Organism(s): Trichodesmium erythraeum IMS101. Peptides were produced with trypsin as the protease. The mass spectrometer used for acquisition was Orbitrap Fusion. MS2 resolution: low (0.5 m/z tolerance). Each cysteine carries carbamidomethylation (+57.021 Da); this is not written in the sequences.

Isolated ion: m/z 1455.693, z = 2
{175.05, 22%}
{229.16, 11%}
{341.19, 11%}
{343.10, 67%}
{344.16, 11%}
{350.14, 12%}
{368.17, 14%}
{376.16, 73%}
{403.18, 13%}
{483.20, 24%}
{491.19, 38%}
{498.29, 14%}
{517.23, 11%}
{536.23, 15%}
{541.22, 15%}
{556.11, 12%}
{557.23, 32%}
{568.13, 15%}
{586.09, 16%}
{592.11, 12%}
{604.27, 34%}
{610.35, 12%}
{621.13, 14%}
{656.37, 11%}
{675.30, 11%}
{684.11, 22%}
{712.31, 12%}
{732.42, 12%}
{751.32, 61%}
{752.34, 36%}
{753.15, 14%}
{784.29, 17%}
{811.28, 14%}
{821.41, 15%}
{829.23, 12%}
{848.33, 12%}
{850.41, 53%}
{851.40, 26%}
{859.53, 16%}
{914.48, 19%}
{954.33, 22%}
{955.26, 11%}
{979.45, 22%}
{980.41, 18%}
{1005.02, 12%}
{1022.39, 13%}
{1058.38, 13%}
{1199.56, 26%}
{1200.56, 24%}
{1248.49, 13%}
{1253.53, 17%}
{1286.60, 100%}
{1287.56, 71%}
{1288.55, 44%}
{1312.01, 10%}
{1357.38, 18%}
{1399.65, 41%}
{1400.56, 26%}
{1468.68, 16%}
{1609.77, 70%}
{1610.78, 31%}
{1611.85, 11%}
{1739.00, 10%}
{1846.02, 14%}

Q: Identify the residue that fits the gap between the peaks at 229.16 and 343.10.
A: Gap 113.94: asparagine (N), residue mass 114.04.

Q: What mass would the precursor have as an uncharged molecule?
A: 2909.371 Da = 2 × (m/z − 1.00728).

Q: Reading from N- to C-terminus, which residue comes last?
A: R, that is, arginine.

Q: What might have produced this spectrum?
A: {"DLNINGTQDSNEPIISGYEVFLDSNR": "confident, 99%"}

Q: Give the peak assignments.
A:
| m/z | ion |
|---|---|
| 175.05 | y1 |
| 229.16 | b2 |
| 343.10 | b3 |
| 376.16 | y3 |
| 491.19 | y4 |
| 604.27 | y5 |
| 610.35 | b6-NH3 |
| 751.32 | y6 |
| 752.34 | y6 M+1 |
| 850.41 | y7 |
| 851.40 | y7 M+1 |
| 954.33 | b9-NH3 |
| 955.26 | b9-NH3 M+1 |
| 979.45 | y8 |
| 1058.38 | b10 |
| 1199.56 | y10 |
| 1200.56 | y10 M+1 |
| 1286.60 | y11 |
| 1287.56 | y11 M+1 |
| 1399.65 | y12 |
| 1400.56 | y12 M+1 |
| 1609.77 | y14 |
| 1610.78 | y14 M+1 |

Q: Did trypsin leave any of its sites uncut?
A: Missed cleavages: none.

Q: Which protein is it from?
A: Cna B-type (Tery_3498, Q10YT6), residues 135 to 160.